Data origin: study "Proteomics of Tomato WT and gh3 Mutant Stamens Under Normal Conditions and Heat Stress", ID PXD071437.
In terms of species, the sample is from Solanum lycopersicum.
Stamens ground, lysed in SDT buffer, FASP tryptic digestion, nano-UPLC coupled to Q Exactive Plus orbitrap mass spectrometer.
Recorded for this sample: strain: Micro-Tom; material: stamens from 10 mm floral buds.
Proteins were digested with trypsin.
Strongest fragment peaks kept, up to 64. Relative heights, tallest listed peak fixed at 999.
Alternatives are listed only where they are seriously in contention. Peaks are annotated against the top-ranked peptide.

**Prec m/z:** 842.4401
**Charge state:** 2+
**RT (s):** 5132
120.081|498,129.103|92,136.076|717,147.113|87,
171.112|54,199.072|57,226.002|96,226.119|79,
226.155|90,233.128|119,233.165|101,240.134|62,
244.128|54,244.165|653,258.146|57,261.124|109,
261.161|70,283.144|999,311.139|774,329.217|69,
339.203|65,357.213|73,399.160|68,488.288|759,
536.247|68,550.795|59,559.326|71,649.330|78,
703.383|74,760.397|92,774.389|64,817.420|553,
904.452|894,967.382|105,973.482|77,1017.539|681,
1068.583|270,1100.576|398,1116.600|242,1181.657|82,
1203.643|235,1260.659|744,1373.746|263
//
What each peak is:
283.14	a2
904.45	y10
311.14	b2
488.29	y4
1260.66	y14
136.08	immonium Y
1017.54	y11
244.17	y2
817.42	y9
120.08	immonium F
1373.75	y15
1116.60	y12
1203.64	y13
233.17	int FI-CO
129.10	y1-H2O
760.40	y8
226.16	y2-H2O
147.11	y1
226.12	int GSV-H2O
649.33	b6-H2O
703.38	y7
357.21	int IGSV
559.33	y5
261.16	int FI
240.13	int IGS-H2O
258.15	int IGS
171.11	int IG
244.13	int GSV
Peptide matches:
  YFIGSVLSGGGSAPFPK (confidence 99%)
Molecular formula: C80H118N18O22; Monoisotopic mass: 1682.8668 Da; Precursor error: -0.7 ppm; Cleavages seen: 13 of 16; Species: Solanum lycopersicum; Neutral mass: 1682.866 Da; Residues whose order the peaks leave open: Y1-F2, G11-S12, P14-F15